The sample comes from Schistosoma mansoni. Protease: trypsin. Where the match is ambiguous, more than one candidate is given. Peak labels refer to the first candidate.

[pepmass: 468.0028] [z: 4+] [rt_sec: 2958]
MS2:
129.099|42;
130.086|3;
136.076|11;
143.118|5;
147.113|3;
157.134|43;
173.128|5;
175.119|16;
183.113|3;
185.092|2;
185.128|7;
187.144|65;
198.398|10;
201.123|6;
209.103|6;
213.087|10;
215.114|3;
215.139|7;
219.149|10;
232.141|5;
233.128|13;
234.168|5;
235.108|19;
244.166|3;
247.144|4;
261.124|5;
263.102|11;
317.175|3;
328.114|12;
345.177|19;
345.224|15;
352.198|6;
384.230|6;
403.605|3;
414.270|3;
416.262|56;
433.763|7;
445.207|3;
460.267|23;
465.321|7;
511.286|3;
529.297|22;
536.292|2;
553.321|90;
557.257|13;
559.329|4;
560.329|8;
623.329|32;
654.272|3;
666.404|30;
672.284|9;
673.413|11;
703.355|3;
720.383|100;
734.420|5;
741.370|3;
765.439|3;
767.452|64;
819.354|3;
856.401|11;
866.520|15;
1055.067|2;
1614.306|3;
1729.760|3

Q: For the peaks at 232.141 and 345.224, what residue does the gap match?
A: Spacing 113.083 -> leucine or isoleucine (L/I), residue mass 113.084.

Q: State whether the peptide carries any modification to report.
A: No modification to report.

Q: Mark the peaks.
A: y1 +R 175.119 | y2 +G 232.141 | y3 +L 345.224 | y4 +A 416.262 | y5 +H 553.321 | y6 +L 666.404 | y7 +T 767.452 | y7++ 384.230 | y8 +V 866.520 | y8++ 433.763 | b2 +AI 185.128 | b4 +KT 414.270 | b5 +D 529.297 | b7 +PD 741.370 | b8 +D 856.401 | y2-NH3 215.114 | y5-NH3 536.292 | b5-H2O 511.286 | a2 157.134 | int VT-CO 173.128 | int VT-H2O 183.113 | int DP-CO 185.092 | int TL-CO 187.144 | int VT 201.123 | int HA 209.103 | int DP 213.087 | int TL 215.139 | int FV-CO 219.149 | int DF-CO 235.108 | int FV 247.144 | int DF 263.102 | int DPD 328.114 | int KTD 345.177 | int TLH 352.198

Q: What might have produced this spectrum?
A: AIKTDPDDFVTLHALGR (99%)

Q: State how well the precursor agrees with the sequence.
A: Referenced to the computed m/z of 468.0021, the error is +1.5 ppm.

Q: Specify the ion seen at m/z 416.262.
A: The ion at m/z 416.262 is y4, corresponding to the last 4 residues (ALGR), charge 1+.

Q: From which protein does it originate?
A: Regulator of microtubule dynamics protein 1 (A0A3Q0KIZ5), residues 116 to 132.